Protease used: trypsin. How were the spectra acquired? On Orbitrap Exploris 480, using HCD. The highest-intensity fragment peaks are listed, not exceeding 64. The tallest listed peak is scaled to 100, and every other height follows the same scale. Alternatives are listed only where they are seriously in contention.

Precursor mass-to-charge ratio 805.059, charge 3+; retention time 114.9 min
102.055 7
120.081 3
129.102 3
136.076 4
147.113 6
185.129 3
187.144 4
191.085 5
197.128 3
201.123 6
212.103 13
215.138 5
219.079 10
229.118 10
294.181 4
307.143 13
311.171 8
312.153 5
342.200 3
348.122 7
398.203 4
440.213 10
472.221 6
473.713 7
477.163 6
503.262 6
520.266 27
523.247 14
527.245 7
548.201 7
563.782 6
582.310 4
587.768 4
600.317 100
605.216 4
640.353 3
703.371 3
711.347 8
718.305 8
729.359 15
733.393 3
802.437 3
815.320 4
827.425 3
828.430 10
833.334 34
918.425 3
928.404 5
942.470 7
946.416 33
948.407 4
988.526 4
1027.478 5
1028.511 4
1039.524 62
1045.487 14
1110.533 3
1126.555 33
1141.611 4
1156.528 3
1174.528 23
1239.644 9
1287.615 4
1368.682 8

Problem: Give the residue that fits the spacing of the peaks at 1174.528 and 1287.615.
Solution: gap=113.087; residue=leucine or isoleucine (L/I); residue mass=113.084

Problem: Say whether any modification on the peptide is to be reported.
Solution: Yes - oxidation on M1 and carbamidomethylation on C21.

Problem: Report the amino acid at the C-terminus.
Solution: It is lysine (K).

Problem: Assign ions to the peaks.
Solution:
102.055	immonium E
129.102	y1-H2O
147.113	y1
191.085	a2
197.128	int PV
201.123	int IS
212.103	int PN
219.079	b2
229.118	int LD
294.181	int PPV
307.143	y2
311.171	int PNV
342.200	int LDL
348.122	b3
398.203	int SPNV
440.213	int PNVE
477.163	b4
503.262	y4
520.266	y9^2+
548.201	b5
563.782	y10^2+
600.317	y5
711.347	y6-H2O
718.305	b7
729.359	y6
815.320	b8-H2O
828.430	y7
833.334	b8
918.425	a9
928.404	b9-H2O
942.470	y8
946.416	b9
1027.478	b10-H2O
1039.524	y9
1045.487	b10
1110.533	b11-CH4SO
1126.555	y10
1156.528	b11-H2O
1174.528	b11
1239.644	y11
1287.615	b12
1368.682	y12

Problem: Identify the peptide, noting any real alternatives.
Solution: M[Oxidation]AEEAGLDLVEISPNVEPPVC[Carbamidomethyl]K
Probability: 99%

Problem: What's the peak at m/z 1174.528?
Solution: Ion: b11. m/z: 1174.528. Corresponds to the first 11 residues (MAEEAGLDLVE), charge 1+.

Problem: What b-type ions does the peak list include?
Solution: b2, b3, b4, b5, b7, b8, b9, b10, b11 and b12.

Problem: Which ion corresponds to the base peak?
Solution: m/z 600.317 corresponds to y5, i.e. the last 5 residues (PPVCK), charge 1+.

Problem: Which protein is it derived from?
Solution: Translation initiation factor IF-3 (infC, B5ZXR7, Rhizobium leguminosarum), residues 47 to 68 (not unique: other genes encoding it, 1).